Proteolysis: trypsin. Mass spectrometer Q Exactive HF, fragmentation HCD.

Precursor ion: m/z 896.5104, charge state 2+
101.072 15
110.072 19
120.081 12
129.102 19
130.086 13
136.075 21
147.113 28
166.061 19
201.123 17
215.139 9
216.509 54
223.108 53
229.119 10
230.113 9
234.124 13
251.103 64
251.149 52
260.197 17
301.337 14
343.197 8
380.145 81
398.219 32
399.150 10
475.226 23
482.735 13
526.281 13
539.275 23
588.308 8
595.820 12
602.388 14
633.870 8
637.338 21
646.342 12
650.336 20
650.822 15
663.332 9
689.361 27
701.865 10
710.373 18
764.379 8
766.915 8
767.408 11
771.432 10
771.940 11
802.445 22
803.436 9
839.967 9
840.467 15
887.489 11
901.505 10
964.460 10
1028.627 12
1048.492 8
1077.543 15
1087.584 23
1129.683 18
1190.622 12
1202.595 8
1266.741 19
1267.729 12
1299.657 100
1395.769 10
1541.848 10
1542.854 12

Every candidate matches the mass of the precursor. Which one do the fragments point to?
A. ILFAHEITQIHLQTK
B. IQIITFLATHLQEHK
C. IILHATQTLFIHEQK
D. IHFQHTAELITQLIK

Answer: D, IHFQHTAELITQLIK.

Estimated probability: 0.99
Ion assignments:
| m/z | ion |
|---|---|
| 101.07 | Q immonium |
| 110.07 | H immonium |
| 120.08 | F immonium |
| 129.10 | y1-H2O |
| 130.09 | y1-NH3 |
| 147.11 | y1 |
| 251.15 | b2 |
| 260.20 | y2 |
| 343.20 | internal ITQ |
| 398.22 | b3 |
| 482.74 | b8^2+ |
| 526.28 | b4 |
| 539.28 | b9^2+ |
| 595.82 | b10^2+ |
| 602.39 | y5 |
| 633.87 | y11^2+ |
| 637.34 | b11-H2O^2+ |
| 646.34 | b11^2+ |
| 663.33 | b5 |
| 701.87 | b12-NH3^2+ |
| 710.37 | b12^2+ |
| 764.38 | b6 |
| 766.92 | b13^2+ |
| 771.43 | y13^2+ |
| 771.94 | y13^2+ M+1 |
| 839.97 | y14^2+ |
| 840.47 | y14^2+ M+1 |
| 887.49 | precursor-H2O^2+ |
| 964.46 | b8 |
| 1028.63 | y9 |
| 1077.54 | b9 |
| 1129.68 | y10 |
| 1190.62 | b10 |
| 1266.74 | y11 |
| 1541.85 | y13 |
| 1542.85 | y13 M+1 |